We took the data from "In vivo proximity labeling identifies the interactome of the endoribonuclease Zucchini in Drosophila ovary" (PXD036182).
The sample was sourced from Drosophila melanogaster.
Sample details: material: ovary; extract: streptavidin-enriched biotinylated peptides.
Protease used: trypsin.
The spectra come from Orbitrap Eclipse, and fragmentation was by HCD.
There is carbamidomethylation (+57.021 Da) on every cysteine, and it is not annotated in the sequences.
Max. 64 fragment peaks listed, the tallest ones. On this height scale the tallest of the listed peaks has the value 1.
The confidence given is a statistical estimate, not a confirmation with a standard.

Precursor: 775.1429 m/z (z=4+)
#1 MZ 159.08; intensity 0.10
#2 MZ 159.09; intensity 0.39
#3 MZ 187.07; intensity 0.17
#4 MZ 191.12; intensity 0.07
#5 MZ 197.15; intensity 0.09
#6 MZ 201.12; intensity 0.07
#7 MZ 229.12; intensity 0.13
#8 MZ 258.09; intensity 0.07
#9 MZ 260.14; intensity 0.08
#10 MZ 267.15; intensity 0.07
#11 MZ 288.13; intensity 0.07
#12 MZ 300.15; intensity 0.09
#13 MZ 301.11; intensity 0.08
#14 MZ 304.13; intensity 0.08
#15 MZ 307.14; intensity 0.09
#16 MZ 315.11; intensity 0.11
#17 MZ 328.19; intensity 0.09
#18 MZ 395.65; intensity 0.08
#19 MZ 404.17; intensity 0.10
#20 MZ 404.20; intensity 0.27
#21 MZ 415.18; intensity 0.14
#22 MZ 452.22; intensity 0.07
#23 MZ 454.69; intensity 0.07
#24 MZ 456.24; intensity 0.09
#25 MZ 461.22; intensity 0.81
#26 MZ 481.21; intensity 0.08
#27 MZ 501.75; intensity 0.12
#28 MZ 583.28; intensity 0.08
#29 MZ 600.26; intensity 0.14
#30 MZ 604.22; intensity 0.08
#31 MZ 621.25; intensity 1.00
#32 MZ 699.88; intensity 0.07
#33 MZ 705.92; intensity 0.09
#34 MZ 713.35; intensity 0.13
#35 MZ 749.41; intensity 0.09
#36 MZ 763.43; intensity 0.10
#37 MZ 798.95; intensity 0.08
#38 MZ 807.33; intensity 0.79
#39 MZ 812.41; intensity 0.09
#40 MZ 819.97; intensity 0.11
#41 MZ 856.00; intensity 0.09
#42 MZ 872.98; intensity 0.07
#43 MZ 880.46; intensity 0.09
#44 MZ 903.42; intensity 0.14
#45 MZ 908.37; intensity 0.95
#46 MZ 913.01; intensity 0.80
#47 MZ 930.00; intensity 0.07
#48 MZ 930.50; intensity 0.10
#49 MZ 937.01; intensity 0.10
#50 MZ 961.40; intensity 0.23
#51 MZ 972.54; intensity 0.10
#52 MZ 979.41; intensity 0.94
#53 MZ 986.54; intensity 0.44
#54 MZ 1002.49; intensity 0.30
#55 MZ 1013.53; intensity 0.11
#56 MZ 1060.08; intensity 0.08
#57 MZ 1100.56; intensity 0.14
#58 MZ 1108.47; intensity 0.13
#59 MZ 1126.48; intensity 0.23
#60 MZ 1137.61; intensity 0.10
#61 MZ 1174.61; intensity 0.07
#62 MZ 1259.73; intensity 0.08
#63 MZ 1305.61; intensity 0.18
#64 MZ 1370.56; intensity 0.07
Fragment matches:
mz,ion
307.14,y2 +CK
404.20,y3 +P
461.22,y4 +G
621.25,y5 +C
807.33,y6 +W
404.17,y6²⁺
908.37,y7 +T
454.69,y7²⁺
979.41,y8 +A
1126.48,y9 +F
187.07,b2 +AD
300.15,b3 +L
415.18,b4 +D
600.26,b6 +GQ
713.35,b7 +L
1013.53,b10 +TKA
1100.56,b11 +S
699.88,b14²⁺ +GKL
749.41,b15²⁺ +V
798.95,b16²⁺ +V
913.01,b18²⁺ +LD
986.54,b19²⁺ +F
1060.08,b20²⁺ +F
604.22,y5-NH3
395.65,y6-NH3²⁺
961.40,y8-H2O
481.21,y8-H2O²⁺
1108.47,y9-H2O
1370.56,y11-H2O
159.08,a2
201.12,int. DL-CO
229.12,int. DL
258.09,int. PC
260.14,int. TW-CO
288.13,int. TW
301.11,int. DGQ
315.11,int. CGP
328.19,int. VLD
159.09,immonium W
Top candidate: ADLDGQLTKASGKLVVLDFFATWCGPCK (prob. 0.99)
Modifications: only the fixed ones; Chemical formula: C139H217N35O41S2; Error: +0.4 ppm; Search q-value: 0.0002; Protein match: Thioredoxin-2 (Trx2, Q9V429); Species: Drosophila melanogaster